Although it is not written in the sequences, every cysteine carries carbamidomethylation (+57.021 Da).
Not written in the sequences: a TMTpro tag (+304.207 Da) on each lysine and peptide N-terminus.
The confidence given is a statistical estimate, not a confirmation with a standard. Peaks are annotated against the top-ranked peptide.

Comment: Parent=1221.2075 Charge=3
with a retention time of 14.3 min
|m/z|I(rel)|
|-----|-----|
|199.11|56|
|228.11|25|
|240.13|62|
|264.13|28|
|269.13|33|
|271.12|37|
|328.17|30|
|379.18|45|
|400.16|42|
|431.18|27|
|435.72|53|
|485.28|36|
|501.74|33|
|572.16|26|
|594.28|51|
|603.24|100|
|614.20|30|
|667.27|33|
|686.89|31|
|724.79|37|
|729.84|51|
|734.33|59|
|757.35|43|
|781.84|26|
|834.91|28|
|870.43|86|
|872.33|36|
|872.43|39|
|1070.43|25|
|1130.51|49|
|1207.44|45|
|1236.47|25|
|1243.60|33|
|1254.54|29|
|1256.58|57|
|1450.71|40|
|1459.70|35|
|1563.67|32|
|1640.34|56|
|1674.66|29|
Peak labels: y7 at 872.33 | y9 at 1070.43 | b2 at 594.28 | b3 at 757.35 | b4 at 870.43 | b6 at 1130.51 | b7 at 1243.60
Assignment: CEYLMELMTPAACPEPPPEAPTEDDHDEL - highly likely, 90%
Molecular formula: C150[13C]7H238N34[15N]2O56S4 | Monoisotopic mass: 3660.5941 Da | Precursor mass error: +1.8 ppm | Matched intensity: 20% | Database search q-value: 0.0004 | Source protein: Glucosidase 2 subunit beta (PRKCSH, P14314) | Protein's organism: Homo sapiens

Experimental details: The analysed material came from Homo sapiens. The sample: run type: fraction series; material: spinal cord tissue; extract: high-pH reversed-phase peptide fraction; fraction: 60. The protease used was trypsin. Which instrument and fragmentation? Orbitrap Astral and HCD.